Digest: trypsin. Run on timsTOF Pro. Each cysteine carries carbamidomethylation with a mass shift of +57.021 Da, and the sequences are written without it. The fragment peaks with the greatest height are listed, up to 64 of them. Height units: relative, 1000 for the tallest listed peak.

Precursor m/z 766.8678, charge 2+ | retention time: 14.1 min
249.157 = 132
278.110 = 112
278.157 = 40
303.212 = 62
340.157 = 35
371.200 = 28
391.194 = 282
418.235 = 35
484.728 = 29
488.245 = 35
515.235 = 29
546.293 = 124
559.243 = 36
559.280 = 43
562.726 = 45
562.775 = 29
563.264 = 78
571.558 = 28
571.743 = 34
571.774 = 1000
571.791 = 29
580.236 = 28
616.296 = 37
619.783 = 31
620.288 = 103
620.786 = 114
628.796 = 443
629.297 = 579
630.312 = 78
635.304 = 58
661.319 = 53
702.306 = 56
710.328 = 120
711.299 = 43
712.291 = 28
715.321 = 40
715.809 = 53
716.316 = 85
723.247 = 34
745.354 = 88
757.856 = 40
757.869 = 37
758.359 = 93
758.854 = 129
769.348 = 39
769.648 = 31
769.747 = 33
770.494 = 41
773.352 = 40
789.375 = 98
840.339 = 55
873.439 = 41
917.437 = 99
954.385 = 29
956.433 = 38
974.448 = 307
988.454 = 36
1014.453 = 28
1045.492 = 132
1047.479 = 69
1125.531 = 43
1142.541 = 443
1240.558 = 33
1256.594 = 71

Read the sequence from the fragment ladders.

The 2+ precursor ion, m/z 766.8678, has neutral mass 1531.721 Da.

y series, C-terminal residue first, counted from water plus a proton (19.018):
y2 303.212: +284.194 = possibly K + R (order not shown)
y3 418.235: +115.023 = D
y4 546.293: +128.058 = Q
y5 661.319: +115.026 = D
y6 789.375: +128.056 = Q
y7 917.437: +128.062 = Q
y8 974.448: +57.011 = G
y9 1045.492: +71.044 = A
y10 1142.541: +97.049 = P
y11 1256.594: +114.053 = N
Taking the last y ion from MH+ leaves 276.13 = possibly L/I + Y (order not shown)

b series | from N-terminus | start H+ (1.007):
b 391.194: +390.187 = a stretch that the mass alone does not identify
b 488.245: +97.051 = P
b 559.280: +71.035 = A
b 616.296: +57.016 = G

That gives [276.13 Da]NPAGQQDQD[284.194 Da]; these steps do not settle the rest.

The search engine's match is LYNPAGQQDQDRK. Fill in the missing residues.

The gap of 276.13 is LY, calculated 276.147.
The gap of 284.194 is RK, calculated 284.196.
Its calculated mass is 1531.738 Da, and the precursor gives 1531.721.

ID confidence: almost certain, 99%
Fragment assignments:
mz,ion
303.212,y2
418.235,y3
546.293,y4
661.319,y5
789.375,y6
917.437,y7
974.448,y8
1045.492,y9
1142.541,y10
571.774,y10²⁺
1256.594,y11
628.796,y11²⁺
710.328,y12²⁺
391.194,b3
488.245,b4
559.280,b5
616.296,b6
956.433,y8-H2O
562.775,y10-H2O²⁺
563.264,y10-NH3²⁺
619.783,y11-H2O²⁺
620.288,y11-NH3²⁺
249.157,a2
757.869,precursor-H2O²⁺
758.359,precursor-NH3²⁺
278.110,internal-YN
340.157,internal-NPAG
620.786,y11-NH3²⁺+i
629.297,y11²⁺+i